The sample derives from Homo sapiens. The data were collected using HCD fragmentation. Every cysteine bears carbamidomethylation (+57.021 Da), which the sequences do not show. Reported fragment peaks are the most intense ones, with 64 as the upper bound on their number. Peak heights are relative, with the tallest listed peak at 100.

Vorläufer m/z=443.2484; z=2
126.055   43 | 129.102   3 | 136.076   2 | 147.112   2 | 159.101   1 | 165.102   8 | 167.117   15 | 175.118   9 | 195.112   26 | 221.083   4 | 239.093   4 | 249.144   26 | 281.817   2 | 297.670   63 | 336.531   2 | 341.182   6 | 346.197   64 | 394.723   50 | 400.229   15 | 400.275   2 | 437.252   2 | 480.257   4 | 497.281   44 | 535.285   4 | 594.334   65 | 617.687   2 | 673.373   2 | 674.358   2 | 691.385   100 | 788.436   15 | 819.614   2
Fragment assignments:
mz,ion
175.12,y1 +R
400.23,y3 +QP
497.28,y4 +P
249.14,y4^2+
594.33,y5 +P
297.67,y5^2+
691.39,y6 +P
346.20,y6^2+
788.44,y7 +P
394.72,y7^2+
195.11,b2 +PP
480.26,y4-17
674.36,y6-17
167.12,a2
Candidates:
- PPPPPQPR (prob. 99%)
Modified residues: none
Molecular formula: C41H64N12O10
Theoretical neutral mass: 884.4868 Da
Bond coverage: 6 of 7
Observed mass: 884.482 Da
Order not shown by the fragments: Q6-P7